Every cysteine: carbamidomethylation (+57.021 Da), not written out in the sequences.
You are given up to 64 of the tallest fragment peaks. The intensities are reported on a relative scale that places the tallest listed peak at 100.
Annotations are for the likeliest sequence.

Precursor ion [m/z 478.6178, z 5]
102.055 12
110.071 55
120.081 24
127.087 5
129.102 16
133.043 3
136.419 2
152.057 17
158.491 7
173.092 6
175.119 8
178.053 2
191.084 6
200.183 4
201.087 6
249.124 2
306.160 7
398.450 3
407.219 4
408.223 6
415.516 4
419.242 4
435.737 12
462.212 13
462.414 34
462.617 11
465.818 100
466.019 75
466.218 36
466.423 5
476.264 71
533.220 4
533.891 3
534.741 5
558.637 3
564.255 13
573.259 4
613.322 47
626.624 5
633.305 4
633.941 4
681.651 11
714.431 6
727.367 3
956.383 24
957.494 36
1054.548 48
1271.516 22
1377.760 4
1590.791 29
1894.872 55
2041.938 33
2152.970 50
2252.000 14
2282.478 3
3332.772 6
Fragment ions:
- 102.055: Imm-E
- 110.071: Imm-H
- 120.081: Imm-F
- 133.043: Imm-C(cam)
- 173.092: int AE-CO
- 175.119: y1
- 191.084: a2
- 201.087: int AE
- 306.160: y2
- 407.219: y7^2
- 419.242: y3
- 435.737: y8^2
- 465.818: prec-CH4SO^5
- 466.019: prec-CH4SO^5 isotope
- 466.218: prec-CH4SO^5 2nd isotope
- 466.423: prec-CH4SO^5 3rd isotope
- 476.264: y4
- 613.322: y5
- 727.367: y13^2
- 957.494: y9
- 1054.548: y10
- 1271.516: b11-CH4SO
- 1590.791: y14
- 1894.872: y17
- 2041.938: y18
- 2152.970: y19-H2O
Matches:
1. M(ox)AEFGSCHRNEPSGSLHGLMR | 0.99
Modified residues: oxidation on M1
Formula: C97H153N33O32S3
Theoretical neutral mass: 2388.0522 Da
Mass error: +0.2 ppm
Share of listed intensity explained: 76%
Cleavages seen: 13 of 20
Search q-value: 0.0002
From protein: Threonine--tRNA ligase (thrS, Q8XE27)
Position in protein: 355-375
Organism: Escherichia coli
Observed mass: 2388.053 Da
Stretches of unproven order: M1-E3, G5-C7, R9-E11, S15-L16

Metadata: Organism(s): Escherichia coli. Recorded for this sample: strain: chi1488 (minicell-producing); material: minicells (cell poles); extract: anti-GFP pull-down of MS2-GFP-bound RNA, on-bead tryptic digest. Proteins were cut into peptides with trypsin. Acquisition was done on Q Exactive Plus. Charge deconvolution was applied to those fragments whose charge was readable.